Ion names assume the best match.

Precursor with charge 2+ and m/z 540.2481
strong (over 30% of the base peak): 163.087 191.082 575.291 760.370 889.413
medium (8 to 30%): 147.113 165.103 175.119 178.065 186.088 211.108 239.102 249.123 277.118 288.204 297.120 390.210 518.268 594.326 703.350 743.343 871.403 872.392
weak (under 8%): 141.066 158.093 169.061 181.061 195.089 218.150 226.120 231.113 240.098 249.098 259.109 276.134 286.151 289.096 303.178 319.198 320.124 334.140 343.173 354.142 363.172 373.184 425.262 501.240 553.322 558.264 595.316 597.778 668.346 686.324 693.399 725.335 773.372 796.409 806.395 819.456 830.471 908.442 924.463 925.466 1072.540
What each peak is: y1-NH3 at 158.093, a1 at 163.087, y1 at 175.119, internal-GQ at 186.088, b1 at 191.082, y2-NH3 at 286.151, y2 at 303.178, b2 at 320.124, y6-H2O++ at 343.173, y3-NH3 at 373.184, y3 at 390.210, y4-NH3 at 501.240, y4 at 518.268, y5-NH3 at 558.264, y5 at 575.291, y6-NH3 at 686.324, y6 at 703.350, y7-NH3 at 743.343, y7 at 760.370, y8-H2O at 871.403, y8-NH3 at 872.392, y8 at 889.413
Candidate sequences:
* [+43.0058]-FEGQGQSQR (0.90)
Monoisotopic mass: 1078.4792 Da
Intensity explained: 63%
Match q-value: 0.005
Stretches of unproven order: none

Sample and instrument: This sample is of Arabidopsis thaliana origin. Freeze-dried seeds extracted in Tris/sucrose/KCl/MgCl2 buffer with cycloheximide and chloramphenicol; chloroform/methanol precipitation; tryptic digest; Oasis HLB SPE cleanup; nanoAcquity 2-D UPLC coupled to Q Exactive HF. Conditions of this sample: strain: Columbia-0; material: germinating seeds; genotype: wild type; extract: total protein, chloroform/methanol precipitation, tryptic digest. Cleavage enzyme: trypsin. For these measurements the instrument was Q Exactive HF and fragmentation was done by HCD.